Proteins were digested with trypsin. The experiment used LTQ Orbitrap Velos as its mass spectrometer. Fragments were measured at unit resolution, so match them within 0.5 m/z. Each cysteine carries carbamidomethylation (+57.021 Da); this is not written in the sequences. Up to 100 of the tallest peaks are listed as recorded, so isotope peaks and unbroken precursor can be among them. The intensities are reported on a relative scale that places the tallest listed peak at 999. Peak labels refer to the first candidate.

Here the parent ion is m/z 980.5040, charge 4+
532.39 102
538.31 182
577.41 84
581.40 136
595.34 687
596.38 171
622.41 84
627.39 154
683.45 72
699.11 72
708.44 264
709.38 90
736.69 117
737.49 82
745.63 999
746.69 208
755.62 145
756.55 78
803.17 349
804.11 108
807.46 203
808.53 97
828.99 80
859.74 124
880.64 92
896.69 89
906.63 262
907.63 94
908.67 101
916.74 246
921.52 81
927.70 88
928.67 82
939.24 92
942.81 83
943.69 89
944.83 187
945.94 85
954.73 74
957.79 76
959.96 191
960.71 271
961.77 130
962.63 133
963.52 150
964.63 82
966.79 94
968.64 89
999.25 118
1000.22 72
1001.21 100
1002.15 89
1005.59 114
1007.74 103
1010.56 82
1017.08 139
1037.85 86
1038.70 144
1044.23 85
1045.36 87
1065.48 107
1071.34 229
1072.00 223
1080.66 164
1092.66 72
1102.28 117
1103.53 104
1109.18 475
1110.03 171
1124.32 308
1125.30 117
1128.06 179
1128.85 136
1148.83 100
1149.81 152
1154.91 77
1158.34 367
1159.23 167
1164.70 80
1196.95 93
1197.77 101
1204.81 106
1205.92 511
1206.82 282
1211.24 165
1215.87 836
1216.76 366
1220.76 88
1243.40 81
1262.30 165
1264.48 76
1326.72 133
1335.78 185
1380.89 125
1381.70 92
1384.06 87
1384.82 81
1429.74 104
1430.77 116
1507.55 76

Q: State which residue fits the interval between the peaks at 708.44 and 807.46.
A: For a gap of 99.02, the match is valine (V), with residue mass 99.07.

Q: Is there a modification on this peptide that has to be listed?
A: No modification to report.

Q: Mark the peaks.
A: 538.31 (y4), 595.34 (y5 +G), 708.44 (y6 +L), 807.46 (y7 +V), 906.63 (y8 +V), 1005.59 (y9 +V), 1092.66 (y10 +S), 745.63 (y14++), 803.17 (y15++ +D), 959.96 (y18++ +SNL), 1080.66 (y20++ +QL), 1124.32 (y21++ +S), 1205.92 (y22++ +Y), 1262.30 (y23++ +L), 699.11 (b13++), 755.62 (b14++ +L), 880.64 (b16++ +YS), 1001.21 (b18++ +QL), 1158.34 (b21++ +SNL), 1215.87 (b22++ +D), 1264.48 (b23++ +P), 1507.55 (b28++), 1109.18 (b31+++ +VVL), 577.41 (b11++ or y5-H2O), 596.38 (y5 13C), 709.38 (y6 13C), 808.53 (y7 13C), 907.63 (y8 13C)

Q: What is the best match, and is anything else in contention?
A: STLKPEGQQALDQLYSQLSNLDPKDGSVVVLGFTDR
Probability: 0.99
Also possible: -

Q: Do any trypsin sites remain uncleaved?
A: Cleavage did not occur after K24; the total is 1.

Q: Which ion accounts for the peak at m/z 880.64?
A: Ion: b16++. m/z: 880.64. Corresponds to the first 16 residues (STLKPEGQQALDQLYS), charge 2+.

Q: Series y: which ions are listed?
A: y4, y5, y6, y7, y8, y9, y10, y14, y15, y18, y20, y21, y22 and y23.